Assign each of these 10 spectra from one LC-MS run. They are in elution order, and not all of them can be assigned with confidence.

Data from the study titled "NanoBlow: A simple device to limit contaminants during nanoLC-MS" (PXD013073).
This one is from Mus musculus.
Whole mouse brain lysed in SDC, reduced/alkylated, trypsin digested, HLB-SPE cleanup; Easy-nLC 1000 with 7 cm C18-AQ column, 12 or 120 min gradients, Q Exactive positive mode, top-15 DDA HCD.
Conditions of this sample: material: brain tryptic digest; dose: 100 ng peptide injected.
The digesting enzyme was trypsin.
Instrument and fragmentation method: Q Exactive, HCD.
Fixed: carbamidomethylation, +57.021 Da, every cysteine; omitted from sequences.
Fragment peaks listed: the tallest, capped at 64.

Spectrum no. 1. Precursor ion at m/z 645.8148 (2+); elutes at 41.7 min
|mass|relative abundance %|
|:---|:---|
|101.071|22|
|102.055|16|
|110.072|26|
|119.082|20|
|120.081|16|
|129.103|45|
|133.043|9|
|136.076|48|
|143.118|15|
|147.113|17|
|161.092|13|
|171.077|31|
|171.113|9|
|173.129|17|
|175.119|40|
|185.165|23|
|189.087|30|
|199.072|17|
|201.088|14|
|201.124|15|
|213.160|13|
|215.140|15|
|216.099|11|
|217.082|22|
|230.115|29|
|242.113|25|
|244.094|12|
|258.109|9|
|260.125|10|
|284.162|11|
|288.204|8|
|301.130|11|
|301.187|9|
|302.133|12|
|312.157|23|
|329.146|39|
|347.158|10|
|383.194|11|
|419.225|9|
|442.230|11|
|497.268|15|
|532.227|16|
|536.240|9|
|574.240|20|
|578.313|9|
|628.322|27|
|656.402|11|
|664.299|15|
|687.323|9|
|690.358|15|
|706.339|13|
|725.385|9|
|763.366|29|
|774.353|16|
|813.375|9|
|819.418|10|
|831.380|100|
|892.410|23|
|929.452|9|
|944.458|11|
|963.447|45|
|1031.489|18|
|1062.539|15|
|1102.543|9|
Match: TSASIGSLCAD(-18.01)AR
ID confidence: 85%
PTMs: dehydration on D11; Calculated mass: 1289.6034 Da; Error: +9.0 ppm; Matched intensity: 34%
Annotated peaks:
831.38  y8
175.12  y1
329.15  b4-H2O
171.08  b2-H2O
189.09  b2
242.11  b3-H2O
574.24  y5
1031.49  y10
774.35  y7
161.09  a2
944.46  y9
442.23  b5-H2O
260.13  b3
347.16  b4
687.32  y6
133.04  immonium C(cam)
1102.54  y11
813.38  y8-H2O

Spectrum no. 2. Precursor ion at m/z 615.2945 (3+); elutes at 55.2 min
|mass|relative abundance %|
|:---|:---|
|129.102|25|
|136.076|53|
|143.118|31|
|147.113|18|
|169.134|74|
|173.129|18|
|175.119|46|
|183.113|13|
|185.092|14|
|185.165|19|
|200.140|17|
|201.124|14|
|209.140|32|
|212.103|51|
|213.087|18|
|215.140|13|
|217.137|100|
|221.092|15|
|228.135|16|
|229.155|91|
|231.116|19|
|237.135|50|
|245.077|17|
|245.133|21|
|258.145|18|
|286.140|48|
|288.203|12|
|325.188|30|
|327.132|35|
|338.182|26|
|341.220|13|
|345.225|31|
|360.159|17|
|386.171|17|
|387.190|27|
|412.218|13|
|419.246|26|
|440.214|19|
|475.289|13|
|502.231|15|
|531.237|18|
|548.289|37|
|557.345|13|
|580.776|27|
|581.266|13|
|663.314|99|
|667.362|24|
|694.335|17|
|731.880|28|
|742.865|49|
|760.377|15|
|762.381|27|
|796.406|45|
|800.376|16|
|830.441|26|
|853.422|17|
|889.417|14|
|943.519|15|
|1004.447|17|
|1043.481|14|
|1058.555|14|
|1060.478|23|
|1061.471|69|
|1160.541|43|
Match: IMDPNIVGN(+0.98)EHYDVAR
ID confidence: 99%
PTMs: deamidation on N9; Calculated mass: 1842.8570 Da; Error: +2.5 ppm; Matched intensity: 38%
Annotated peaks:
217.14  a2
1061.47  y9
136.08  immonium Y
742.87  y13 2+
286.14  internal-DVA
175.12  y1
1160.54  y10
327.13  internal-DPN
345.23  y3
325.19  internal-PNI
580.78  y10 2+
245.13  b2
440.21  internal-DPNI
531.24  y9 2+
360.16  b3
1004.45  y8
694.34  y12 2+
800.38  y14 2+
760.38  y6
889.42  y7

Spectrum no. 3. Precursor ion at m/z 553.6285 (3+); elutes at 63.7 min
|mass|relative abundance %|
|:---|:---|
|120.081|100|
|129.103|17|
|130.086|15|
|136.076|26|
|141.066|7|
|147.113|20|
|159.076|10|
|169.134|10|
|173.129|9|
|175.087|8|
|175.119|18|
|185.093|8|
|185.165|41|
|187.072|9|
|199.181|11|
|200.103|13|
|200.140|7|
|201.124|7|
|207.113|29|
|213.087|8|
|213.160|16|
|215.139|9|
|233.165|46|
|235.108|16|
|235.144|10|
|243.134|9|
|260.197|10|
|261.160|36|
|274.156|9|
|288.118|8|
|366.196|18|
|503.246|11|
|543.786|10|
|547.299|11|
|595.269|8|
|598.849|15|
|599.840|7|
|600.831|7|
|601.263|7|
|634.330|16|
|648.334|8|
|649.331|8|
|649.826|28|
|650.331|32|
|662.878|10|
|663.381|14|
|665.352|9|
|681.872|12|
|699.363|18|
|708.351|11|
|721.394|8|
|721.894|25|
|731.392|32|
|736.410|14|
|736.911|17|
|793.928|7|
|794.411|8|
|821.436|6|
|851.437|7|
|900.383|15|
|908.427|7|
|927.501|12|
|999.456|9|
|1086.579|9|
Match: ADFQLRPVPSGFAPR as its M+1 isotope
ID confidence: 70%
Lower-ranked matches: ADFQ(+0.98)LRPVPSGFAPR - 15%
Annotated peaks (top candidate):
120.08  immonium F
731.39  b6
650.33  b12-NH3 2+ 13C
649.83  b12-NH3 2+
366.20  b6 2+
175.12  y1
736.91  y13 2+ 13C
634.33  y6
598.85  y11 2+
736.41  y13 2+
663.38  y12 2+ 13C
927.50  b8
547.30  y5
159.08  a2
662.88  y12 2+
187.07  b2
274.16  y5 2+
649.33  b12-H2O 2+
793.93  y14 2+

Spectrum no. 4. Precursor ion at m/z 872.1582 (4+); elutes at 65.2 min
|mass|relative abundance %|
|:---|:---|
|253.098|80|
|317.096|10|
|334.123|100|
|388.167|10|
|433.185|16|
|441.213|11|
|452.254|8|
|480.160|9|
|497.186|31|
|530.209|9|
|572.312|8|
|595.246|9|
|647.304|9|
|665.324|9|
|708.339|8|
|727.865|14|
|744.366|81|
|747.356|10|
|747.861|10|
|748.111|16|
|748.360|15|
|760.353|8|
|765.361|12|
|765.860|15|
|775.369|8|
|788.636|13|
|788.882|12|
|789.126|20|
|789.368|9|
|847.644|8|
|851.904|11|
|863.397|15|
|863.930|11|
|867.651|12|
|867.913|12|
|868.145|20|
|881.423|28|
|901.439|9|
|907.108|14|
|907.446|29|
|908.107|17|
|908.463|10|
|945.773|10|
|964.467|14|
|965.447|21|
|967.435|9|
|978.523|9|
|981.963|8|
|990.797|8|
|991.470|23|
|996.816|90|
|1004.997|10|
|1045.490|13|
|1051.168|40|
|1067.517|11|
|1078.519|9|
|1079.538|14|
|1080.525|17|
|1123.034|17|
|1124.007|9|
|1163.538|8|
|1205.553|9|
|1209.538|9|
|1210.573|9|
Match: WM(+15.99)YPGDGPLQSNDKEQLQAGWSVHPGAQTDR as its M+1 isotope
ID confidence: 35%
Lower-ranked matches: WM(+15.99)YPGDGPLQSNDKEQLQ(+0.98)AGWSVHPGAQTDR - 20%; WM(+15.99)YPGDGPLQSNDKEQ(+0.98)LQAGWSVHPGAQTDR - 15%; WM(+15.99)YPGDGPLQSN(+0.98)DKEQLQAGWSVHPGAQTDR - 5%
Annotated peaks (top candidate):
334.12  b2
996.82  y28 3+
744.37  y7
1051.17  y29 3+
497.19  b3
907.45  y25 3+ 13C
881.42  y8
748.11  y28 4+ 13C
433.19  b3-CH4SO
863.40  y8-H2O
748.36  y28 4+ 13C2
907.11  y25 3+
964.47  y27 3+
867.65  precursor-NH3 4+
441.21  y8 2+
1067.52  y10
747.86  y28 4+
1209.54  b21 2+
647.30  y6
708.34  y19 3+
775.37  y21 3+

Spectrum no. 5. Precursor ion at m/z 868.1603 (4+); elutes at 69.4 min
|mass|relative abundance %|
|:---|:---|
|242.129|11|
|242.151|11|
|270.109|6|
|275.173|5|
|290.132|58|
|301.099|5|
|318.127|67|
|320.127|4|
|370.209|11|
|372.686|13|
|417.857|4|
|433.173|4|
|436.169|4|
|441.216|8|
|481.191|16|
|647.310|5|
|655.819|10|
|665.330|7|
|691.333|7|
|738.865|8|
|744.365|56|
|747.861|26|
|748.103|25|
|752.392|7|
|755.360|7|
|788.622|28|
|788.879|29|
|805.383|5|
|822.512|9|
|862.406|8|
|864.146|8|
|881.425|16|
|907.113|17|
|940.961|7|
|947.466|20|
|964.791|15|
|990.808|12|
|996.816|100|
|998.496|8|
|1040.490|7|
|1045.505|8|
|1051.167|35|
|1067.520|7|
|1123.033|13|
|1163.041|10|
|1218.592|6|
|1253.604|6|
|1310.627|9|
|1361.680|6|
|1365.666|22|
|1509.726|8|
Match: WMYPGDGPLQSNDKEQLQAGWSVHPGAQTDR as its M+1 isotope
ID confidence: 40%
Lower-ranked matches: WMYPGDGPLQSN(+0.98)DKEQLQAGWSVHPGAQTDR - 25%; WMYPGDGPLQSNDKEQ(+0.98)LQAGWSVHPGAQTDR - 20%
Annotated peaks (top candidate):
996.82  y28 3+
318.13  b2
290.13  a2
744.37  y7
1051.17  y29 3+
788.88  y29 4+ 13C
788.62  y29 4+
747.86  y28 4+
907.11  y25 3+
881.43  y8
481.19  b3
372.69  y7 2+
242.15  internal-LQ
370.21  internal-QLQ
655.82  y12 2+
1310.63  y12
1509.73  y14
441.22  y8 2+
755.36  y14 2+
1067.52  y10
691.33  y13 2+
1253.60  y11
270.11  internal-PGD
647.31  y6
433.17  internal-YPGD

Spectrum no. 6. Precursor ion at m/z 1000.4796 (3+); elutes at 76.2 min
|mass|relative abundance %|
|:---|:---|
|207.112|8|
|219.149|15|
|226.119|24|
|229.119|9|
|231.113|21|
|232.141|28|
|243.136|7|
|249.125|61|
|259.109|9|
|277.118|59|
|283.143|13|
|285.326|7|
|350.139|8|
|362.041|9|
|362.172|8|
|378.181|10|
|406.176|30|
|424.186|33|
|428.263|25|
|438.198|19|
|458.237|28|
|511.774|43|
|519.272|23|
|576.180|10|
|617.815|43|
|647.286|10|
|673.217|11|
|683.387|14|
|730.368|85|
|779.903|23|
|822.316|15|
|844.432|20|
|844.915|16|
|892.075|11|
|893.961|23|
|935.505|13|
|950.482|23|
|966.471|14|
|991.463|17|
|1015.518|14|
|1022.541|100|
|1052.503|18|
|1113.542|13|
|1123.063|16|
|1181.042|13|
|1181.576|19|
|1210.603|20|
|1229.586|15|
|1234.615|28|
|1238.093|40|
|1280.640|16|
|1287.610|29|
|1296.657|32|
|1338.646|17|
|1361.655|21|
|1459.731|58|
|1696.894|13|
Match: unknown

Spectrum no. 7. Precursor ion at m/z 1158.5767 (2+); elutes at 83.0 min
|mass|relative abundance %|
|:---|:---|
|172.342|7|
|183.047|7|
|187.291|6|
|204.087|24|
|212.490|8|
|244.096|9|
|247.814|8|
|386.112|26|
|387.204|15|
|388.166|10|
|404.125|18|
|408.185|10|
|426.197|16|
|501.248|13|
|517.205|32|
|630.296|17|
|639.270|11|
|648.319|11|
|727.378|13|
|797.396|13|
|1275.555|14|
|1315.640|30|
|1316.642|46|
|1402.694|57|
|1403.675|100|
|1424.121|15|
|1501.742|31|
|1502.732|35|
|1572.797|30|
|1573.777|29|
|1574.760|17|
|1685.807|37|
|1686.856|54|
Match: ENCLILAVSPANSDLAN(+0.98)SDALK
ID confidence: 75%
Annotated peaks:
1403.68  y14
1686.86  y17
1316.64  y13
1502.73  y15
517.21  b4
1573.78  y16
386.11  b3-H2O
404.13  b3
630.30  b5
797.40  b7-NH3
501.25  internal-NCLI
648.32  y6
388.17  internal-NCL
244.10  b2

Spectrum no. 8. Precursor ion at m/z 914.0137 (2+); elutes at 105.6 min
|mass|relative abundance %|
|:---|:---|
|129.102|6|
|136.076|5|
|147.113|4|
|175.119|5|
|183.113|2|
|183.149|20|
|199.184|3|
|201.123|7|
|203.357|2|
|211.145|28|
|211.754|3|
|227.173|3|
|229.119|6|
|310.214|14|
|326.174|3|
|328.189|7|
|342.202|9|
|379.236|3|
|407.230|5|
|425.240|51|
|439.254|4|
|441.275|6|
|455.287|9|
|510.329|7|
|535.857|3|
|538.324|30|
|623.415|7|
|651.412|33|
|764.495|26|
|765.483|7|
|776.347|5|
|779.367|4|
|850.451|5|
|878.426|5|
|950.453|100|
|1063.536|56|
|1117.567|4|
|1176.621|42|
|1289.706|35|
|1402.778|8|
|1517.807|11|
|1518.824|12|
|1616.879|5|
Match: PLVDILILPGYVQACR
ID confidence: 99%
PTMs: only the fixed ones; Calculated mass: 1826.0124 Da; Error: +0.2 ppm; Matched intensity: 87%
Annotated peaks:
950.45  y8
1063.54  y9
425.24  b4
1176.62  y10
1289.71  y11
651.41  b6
538.32  b5
211.15  b2
764.50  b7
183.15  a2
310.21  b3
1517.81  y13
455.29  internal-DILI
342.20  internal-DIL
1402.78  y12
510.33  a5
328.19  internal-LVD
201.12  internal-DI-CO
623.42  a6
229.12  internal-DI
441.28  internal-LVDI
175.12  y1
136.08  immonium Y
407.23  b4-H2O
1616.88  y14

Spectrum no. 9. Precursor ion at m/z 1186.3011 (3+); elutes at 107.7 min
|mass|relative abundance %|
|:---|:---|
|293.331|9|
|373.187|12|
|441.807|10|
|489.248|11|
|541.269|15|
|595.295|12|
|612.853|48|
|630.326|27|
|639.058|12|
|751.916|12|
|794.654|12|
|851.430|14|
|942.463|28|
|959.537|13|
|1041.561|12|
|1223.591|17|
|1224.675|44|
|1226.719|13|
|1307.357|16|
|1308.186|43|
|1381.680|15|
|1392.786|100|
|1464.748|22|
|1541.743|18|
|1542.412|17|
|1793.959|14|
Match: ASNPFLPSGAPPTGPSVTNPFQPAPPATLTLN(+0.98)QLR
ID confidence: 35%
Lower-ranked matches: ASNPFLPSGAPPTGPSVTNPFQPAPPATLTLNQ(+0.98)LR - 15%
Annotated peaks (top candidate):
1392.79  y13
612.85  y11 2+
1224.68  y11
1308.19  y25 2+
942.46  b10
630.33  b6
959.54  y8
751.92  y14-H2O 2+
373.19  internal-PFQ

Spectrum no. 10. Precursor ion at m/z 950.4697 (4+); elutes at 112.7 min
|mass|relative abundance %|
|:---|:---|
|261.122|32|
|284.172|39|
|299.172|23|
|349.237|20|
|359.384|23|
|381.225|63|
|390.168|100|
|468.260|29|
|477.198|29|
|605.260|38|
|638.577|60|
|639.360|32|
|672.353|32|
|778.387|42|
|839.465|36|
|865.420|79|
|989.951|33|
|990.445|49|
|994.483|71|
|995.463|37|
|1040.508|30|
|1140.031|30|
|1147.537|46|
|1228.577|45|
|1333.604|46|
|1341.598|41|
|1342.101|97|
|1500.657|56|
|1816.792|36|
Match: TLTEINIAFLPYESQVYSLDSADSFQ(+0.98)SFYSPHK
ID confidence: 75%
Lower-ranked matches: TLTEINIAFLPYESQVYSLDSADSFQSFYSPHK as its M+1 isotope - 10%
Annotated peaks (top candidate):
390.17  internal-PYE
1342.10  y23 2+
865.42  y7
994.48  y8
381.23  y3
990.45  y17 2+
1333.60  y23-NH3 2+
1147.54  y20 2+
1228.58  y10
778.39  y6
284.17  y2
605.26  internal-PYESQ
839.47  b8-NH3
1816.79  y16
261.12  internal-PY
672.35  b6
468.26  y4
477.20  internal-PYES
299.17  internal-NIA